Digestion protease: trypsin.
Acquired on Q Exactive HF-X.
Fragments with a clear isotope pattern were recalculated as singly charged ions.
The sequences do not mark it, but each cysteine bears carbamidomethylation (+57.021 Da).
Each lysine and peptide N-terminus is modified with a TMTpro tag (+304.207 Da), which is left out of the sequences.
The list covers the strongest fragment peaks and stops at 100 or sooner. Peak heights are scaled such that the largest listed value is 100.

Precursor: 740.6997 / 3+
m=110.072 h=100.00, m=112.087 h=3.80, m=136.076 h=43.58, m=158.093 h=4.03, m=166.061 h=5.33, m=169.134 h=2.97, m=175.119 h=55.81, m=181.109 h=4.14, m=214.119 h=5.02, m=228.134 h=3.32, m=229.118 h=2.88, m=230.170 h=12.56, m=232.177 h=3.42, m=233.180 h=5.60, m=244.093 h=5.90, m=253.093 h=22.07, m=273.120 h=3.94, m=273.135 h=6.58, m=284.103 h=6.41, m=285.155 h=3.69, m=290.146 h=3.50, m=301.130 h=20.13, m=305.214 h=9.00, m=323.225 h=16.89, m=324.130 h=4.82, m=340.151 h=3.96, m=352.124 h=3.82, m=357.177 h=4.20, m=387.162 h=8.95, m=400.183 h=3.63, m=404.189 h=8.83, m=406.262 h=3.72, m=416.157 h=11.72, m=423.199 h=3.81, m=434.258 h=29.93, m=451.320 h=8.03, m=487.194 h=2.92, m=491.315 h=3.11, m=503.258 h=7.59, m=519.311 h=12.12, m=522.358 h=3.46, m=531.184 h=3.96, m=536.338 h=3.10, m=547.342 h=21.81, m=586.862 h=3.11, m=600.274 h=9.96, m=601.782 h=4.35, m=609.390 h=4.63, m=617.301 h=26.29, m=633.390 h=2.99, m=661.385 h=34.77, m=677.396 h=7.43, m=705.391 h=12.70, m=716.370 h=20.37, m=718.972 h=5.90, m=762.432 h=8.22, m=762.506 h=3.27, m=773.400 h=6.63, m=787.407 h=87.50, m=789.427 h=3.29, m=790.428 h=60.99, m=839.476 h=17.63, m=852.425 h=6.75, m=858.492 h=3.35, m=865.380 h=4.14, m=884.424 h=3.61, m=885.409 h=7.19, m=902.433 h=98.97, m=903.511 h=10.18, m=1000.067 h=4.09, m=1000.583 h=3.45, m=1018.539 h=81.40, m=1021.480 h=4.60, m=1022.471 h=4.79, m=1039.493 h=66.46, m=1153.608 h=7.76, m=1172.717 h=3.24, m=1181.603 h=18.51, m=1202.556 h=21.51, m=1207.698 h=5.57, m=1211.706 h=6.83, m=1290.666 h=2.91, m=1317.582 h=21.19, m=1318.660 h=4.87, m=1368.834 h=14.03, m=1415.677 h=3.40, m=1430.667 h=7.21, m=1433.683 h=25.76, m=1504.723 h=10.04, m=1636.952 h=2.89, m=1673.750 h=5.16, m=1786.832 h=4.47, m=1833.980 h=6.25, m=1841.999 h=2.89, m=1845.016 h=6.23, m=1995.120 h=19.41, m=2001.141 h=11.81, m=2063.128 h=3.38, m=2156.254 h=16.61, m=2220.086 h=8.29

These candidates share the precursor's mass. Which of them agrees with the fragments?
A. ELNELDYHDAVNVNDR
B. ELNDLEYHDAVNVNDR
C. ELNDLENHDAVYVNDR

Selected: A, ELNELDYHDAVNVNDR. Matching b and y ions: 25 for A, 21 for B and 12 for C.

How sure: 0.99
Fragment assignments:
110.072	imm(H)
112.087	imm(R-NH3)
136.076	imm(Y)
158.093	y1-NH3
175.119	y1
214.119	internal-VN
228.134	internal-LN
229.118	internal-LD
244.093	internal-NE
253.093	internal-HD
273.120	y2-NH3
273.135	internal-YH-CO
285.155	internal-AVN
290.146	y2
301.130	internal-YH
305.214	intact tag
324.130	internal-HDA
357.177	internal-LNE
387.162	y3-NH3
400.183	internal-DAVN
404.189	y3
406.262	a1
416.157	internal-DYH
423.199	internal-HDAV
434.258	b1
487.194	internal-YHDA
503.258	y4
531.184	internal-DYHD
547.342	b2
600.274	y5-NH3
601.782	y10^2
617.301	y5
633.390	a3
661.385	b3
716.370	y6
762.432	a4
773.400	b4-NH3
787.407	y7
790.428	b4
884.424	y8-H2O
885.409	y8-NH3
902.433	y8
903.511	b5
1018.539	b6
1021.480	y9-H2O
1022.471	y9-NH3
1039.493	y9
1153.608	a7
1181.603	b7
1202.556	y10
1290.666	a8
1317.582	y11
1318.660	b8
1415.677	b9-H2O
1430.667	y12
1433.683	b9
1504.723	b10
1673.750	y14
1786.832	y15
2220.086	p